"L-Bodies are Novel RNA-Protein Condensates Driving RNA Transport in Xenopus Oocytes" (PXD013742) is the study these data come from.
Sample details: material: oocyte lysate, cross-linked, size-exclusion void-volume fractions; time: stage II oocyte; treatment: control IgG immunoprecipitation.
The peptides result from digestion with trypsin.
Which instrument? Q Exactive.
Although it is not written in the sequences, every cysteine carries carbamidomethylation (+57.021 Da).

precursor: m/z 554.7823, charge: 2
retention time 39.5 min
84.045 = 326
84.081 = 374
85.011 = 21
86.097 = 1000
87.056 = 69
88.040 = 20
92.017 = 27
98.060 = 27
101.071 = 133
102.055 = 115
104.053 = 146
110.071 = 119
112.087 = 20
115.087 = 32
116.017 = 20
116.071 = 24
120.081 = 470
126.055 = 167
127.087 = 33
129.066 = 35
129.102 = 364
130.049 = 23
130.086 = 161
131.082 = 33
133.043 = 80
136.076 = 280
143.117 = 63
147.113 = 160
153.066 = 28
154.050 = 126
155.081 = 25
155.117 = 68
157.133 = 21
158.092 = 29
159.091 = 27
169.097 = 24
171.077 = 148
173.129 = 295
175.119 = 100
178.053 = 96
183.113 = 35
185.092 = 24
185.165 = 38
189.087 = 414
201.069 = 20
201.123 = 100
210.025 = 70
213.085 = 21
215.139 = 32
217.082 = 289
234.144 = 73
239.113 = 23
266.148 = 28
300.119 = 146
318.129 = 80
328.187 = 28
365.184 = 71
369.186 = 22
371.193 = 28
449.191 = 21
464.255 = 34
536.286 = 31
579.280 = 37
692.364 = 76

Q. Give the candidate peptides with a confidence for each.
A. SETVLDVMSK, probability 0.99

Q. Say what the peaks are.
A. 84.045: imm(E-H2O), 84.081: imm(K-NH3), 86.097: imm(L/I), 88.040: imm(D), 102.055: imm(E), 104.053: imm(M), 129.102: y1-H2O+, 130.086: y1-NH3+, 147.113: y1+, 189.087: a2+, 217.082: b2+, 234.144: y2+, 300.119: b3-H2O+, 318.129: b3+, 328.187: int VLD, 365.184: y3+, 464.255: y4+, 579.280: y5+, 692.364: y6+

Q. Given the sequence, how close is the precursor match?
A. m/z calculated: 554.7814. Resulting error: +1.7 ppm.